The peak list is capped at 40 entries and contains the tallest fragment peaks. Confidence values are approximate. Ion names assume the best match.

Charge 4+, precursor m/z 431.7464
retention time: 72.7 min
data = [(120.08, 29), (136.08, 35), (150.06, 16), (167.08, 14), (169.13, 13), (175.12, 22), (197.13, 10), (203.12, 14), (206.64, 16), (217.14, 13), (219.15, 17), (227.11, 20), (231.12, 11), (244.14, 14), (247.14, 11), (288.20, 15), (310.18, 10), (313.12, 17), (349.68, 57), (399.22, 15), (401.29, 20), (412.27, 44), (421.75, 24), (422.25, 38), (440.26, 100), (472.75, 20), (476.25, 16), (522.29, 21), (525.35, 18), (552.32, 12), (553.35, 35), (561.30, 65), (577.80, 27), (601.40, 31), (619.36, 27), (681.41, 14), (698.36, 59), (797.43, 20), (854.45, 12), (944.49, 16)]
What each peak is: [(120.08, "imm F"), (169.13, "PV-CO internal"), (175.12, "y1"), (197.13, "PV internal"), (219.15, "VF-CO internal"), (227.11, "b2-NH3"), (244.14, "b2"), (247.14, "VF internal"), (288.20, "y2"), (349.68, "y6++"), (399.22, "y7++"), (412.27, "a4"), (422.25, "b4-H2O"), (440.26, "b4"), (472.75, "y8++"), (525.35, "a5"), (553.35, "b5"), (561.30, "y5"), (577.80, "y10-NH3++"), (698.36, "y6"), (797.43, "y7"), (944.49, "y8")]
Leading candidate: SRPVLQVFVHGESLR (high, 99%)
Modified residues: none; Calculated mass: 1722.9529 Da; Precursor mass error: +2.1 ppm; Bond coverage: 9 of 14; Taxon: Mus musculus; Observed mass: 1722.956 Da; Residues the ladder does not order: S1-R2, P3-V4, Q6-V7, G11-S13

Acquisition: The sample was obtained from Mus musculus. Sample details: strain: 4T1; tumor type: breast cancer; extract: membrane-enriched fraction. enzyme=trypsin. Acquired on Q Exactive with HCD.